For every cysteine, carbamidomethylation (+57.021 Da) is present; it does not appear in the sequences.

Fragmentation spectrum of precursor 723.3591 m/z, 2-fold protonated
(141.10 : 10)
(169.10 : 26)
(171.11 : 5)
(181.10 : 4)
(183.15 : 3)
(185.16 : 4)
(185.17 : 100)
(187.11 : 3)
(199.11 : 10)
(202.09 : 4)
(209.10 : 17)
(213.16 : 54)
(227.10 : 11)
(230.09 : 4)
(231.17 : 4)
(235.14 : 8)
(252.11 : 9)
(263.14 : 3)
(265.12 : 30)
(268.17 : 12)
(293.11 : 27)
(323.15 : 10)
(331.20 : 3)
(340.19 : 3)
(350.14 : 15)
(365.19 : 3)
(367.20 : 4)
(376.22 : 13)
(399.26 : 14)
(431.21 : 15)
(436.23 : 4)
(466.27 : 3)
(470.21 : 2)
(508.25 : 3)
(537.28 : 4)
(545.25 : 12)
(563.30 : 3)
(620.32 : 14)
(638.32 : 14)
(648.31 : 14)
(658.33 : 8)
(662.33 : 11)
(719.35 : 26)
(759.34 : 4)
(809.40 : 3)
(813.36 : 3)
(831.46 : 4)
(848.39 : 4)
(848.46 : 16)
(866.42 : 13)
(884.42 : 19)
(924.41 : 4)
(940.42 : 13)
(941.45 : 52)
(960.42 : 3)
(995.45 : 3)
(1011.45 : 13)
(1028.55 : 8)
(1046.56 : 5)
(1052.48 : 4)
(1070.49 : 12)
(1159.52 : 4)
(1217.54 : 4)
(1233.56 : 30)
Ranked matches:
* IVYEGPELNHAFG: firm, 99%
Elemental formula: C67H96N16O20
From protein: Prolow-density lipoprotein receptor-related protein 1 (Lrp1, Q91ZX7)
Position in protein: 736-748
Protein's organism: Mus musculus
What each peak is:
185.17  a2
199.11  int(PE-CO)
209.10  int(HA)
213.16  b2
227.10  int(PE)
235.14  int(VY-CO)
252.11  int(NH)
263.14  int(VY)
265.12  int(YE-CO)
293.11  int(YE)
323.15  int(NHA)
340.19  int(PEL)
350.14  int(YEG)
365.19  int(LNH)
376.22  b3
431.21  y4
436.23  int(LNHA)
545.25  y5
658.33  y6
662.33  int(PELNHA)
866.42  y8-H2O
884.42  y8
924.41  y9-NH3
941.45  y9
1052.48  y10-H2O
1070.49  y10
1233.56  y11

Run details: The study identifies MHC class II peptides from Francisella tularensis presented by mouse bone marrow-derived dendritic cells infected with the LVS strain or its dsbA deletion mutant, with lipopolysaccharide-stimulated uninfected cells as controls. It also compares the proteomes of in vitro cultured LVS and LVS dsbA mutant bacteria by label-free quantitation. Keep in mind that nobody digested this sample with a protease before measuring it. Acquisition instrument: Q Exactive.